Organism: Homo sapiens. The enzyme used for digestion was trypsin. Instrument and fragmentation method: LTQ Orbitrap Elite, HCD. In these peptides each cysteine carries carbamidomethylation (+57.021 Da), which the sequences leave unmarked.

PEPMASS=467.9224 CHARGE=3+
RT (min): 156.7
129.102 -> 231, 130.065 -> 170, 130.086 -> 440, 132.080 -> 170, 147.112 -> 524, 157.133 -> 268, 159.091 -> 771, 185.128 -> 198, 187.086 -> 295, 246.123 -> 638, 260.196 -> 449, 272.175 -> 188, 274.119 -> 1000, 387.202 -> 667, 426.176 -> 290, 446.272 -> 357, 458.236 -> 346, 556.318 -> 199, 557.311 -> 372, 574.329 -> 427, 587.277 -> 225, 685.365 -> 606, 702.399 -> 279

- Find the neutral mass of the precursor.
  Applying (m/z − 1.00728) × 3 yields 1400.745 Da.

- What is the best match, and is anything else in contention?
  SWLAELQQWLK, probability 0.99

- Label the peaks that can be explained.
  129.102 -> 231 y1-18, 130.065 -> 170 ?, 130.086 -> 440 y1-17, 132.080 -> 170 ?, 147.112 -> 524 y1, 157.133 -> 268 int LA-28, 159.091 -> 771 imm(W), 185.128 -> 198 int LA, 187.086 -> 295 ?, 246.123 -> 638 a2, 260.196 -> 449 y2, 272.175 -> 188 ?, 274.119 -> 1000 b2, 387.202 -> 667 b3, 426.176 -> 290 ?, 446.272 -> 357 y3, 458.236 -> 346 b4, 556.318 -> 199 y9-17(2+), 557.311 -> 372 y4-17, 574.329 -> 427 y4, 587.277 -> 225 b5, 685.365 -> 606 y5-17, 702.399 -> 279 y5

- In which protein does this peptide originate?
  Monocyte differentiation antigen CD14 (CD14, P08571), residues 159 to 169.

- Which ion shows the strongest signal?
  The ion b2 accounts for m/z 274.119: the first 2 residues (SW), charge 1+.

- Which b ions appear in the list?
  b2, b3, b4 and b5.